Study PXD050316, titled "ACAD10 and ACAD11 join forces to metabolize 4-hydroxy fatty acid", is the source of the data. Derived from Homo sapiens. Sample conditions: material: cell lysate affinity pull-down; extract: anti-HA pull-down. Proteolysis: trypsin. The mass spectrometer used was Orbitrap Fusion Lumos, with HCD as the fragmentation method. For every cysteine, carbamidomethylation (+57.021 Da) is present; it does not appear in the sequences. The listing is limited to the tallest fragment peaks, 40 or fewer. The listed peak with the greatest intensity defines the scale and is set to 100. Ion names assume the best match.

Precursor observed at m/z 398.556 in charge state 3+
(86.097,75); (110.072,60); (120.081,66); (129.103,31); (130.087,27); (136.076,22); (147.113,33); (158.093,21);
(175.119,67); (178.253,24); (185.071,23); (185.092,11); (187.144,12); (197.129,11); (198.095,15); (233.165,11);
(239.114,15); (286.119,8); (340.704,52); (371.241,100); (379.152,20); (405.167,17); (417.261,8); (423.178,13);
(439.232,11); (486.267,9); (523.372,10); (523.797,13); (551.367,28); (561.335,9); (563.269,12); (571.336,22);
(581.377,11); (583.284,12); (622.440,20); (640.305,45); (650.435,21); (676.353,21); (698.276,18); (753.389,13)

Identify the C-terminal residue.
Arginine (R)

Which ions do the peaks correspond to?
86.097 -> immonium L/I, 110.072 -> immonium H, 120.081 -> immonium F, 158.093 -> y1-NH3, 175.119 -> y1, 197.129 -> int(PV), 233.165 -> a2, 371.241 -> y3, 417.261 -> b3, 486.267 -> y4, 523.797 -> y9++, 571.336 -> b5

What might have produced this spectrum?
1. FLRPGHDPVR, confident

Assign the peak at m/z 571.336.
It is b5 at m/z 571.336: the first 5 residues (FLRPG), charge 1+.